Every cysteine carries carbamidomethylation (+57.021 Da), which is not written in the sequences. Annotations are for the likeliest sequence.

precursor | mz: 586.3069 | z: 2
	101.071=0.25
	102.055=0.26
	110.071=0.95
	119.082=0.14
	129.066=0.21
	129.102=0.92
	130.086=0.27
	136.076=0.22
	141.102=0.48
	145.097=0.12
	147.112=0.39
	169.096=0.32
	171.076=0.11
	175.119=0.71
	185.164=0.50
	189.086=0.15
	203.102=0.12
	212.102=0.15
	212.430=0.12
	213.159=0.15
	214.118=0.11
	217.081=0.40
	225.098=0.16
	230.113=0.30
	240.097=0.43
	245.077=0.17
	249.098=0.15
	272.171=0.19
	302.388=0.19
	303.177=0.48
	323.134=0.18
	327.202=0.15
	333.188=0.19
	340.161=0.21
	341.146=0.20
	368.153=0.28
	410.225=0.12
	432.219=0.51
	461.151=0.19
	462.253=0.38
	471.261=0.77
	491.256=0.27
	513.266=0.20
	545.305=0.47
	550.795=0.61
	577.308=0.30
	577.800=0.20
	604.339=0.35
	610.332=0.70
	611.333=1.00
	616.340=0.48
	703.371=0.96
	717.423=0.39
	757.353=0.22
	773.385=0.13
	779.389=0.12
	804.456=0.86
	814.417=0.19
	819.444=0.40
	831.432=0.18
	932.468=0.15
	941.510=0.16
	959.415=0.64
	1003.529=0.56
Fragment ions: 110.071 [immonium H], 804.456 [y8], 471.261 [y9 2+], 175.119 [y1], 717.423 [y7], 462.253 [y9-H2O 2+], 604.339 [y6], 230.113 [int(AGT)], 368.153 [b3], 491.256 [y5], 102.055 [immonium E], 340.161 [a3], 333.188 [y3], 941.510 [y9], 212.102 [int(AGT-H2O)], 203.102 [a2]
Candidate peptides: {"TEHSLLSAGTR": 0.99}
Modifications: none
Error: -0.0 ppm
Protein's organism: Mus musculus
Observed mass: 1170.599 Da
Stretches of unproven order: T1-E2, S7-A8, G9-T10

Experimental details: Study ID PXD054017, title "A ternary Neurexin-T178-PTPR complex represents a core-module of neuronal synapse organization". Organisms in this study: Mus musculus and Rattus norvegicus. Recorded for this sample: material: brain membrane fraction; treatment: none (input membranes); method: Q Exactive HF-X, HCD top25. The protein sample was treated with trypsin for digestion. MS/MS fragmentation: HCD.